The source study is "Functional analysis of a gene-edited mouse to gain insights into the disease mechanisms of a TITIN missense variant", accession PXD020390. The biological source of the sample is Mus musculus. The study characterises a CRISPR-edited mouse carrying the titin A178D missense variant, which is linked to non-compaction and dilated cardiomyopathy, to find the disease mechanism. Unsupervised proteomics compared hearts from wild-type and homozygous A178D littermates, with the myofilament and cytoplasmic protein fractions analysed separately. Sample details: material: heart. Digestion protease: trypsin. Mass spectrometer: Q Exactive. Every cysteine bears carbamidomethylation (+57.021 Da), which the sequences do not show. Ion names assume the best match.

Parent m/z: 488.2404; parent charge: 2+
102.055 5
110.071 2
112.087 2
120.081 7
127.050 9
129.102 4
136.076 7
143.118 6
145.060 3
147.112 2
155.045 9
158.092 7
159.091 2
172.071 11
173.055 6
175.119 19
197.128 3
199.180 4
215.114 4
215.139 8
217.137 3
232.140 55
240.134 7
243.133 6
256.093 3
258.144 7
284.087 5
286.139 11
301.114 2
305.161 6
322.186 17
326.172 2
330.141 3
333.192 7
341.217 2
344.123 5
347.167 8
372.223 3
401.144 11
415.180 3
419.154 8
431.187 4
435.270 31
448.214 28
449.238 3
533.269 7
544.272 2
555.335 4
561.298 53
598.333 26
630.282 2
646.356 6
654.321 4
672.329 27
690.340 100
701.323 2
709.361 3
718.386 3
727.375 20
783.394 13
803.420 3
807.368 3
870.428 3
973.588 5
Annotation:
175.12	y1
232.14	y2
347.17	y3
448.21	y4
561.30	y5
690.34	y6
803.42	y7
173.06	b2
286.14	b3
415.18	b4
158.09	y1-NH3
215.11	y2-NH3
330.14	y3-NH3
431.19	y4-NH3
544.27	y5-NH3
672.33	y6-H2O
155.05	b2-H2O
145.06	a2
258.14	a3
197.13	int LT-H2O
215.14	int LT
243.13	int IE
102.06	imm. E
112.09	imm. R-NH3
Peptide: DGIELTDGR
Reliability: confident
Chemical formula: C39H66N12O17
Protein match: Obscurin (Obscn, A2AAJ9)
Observed mass: 974.466 Da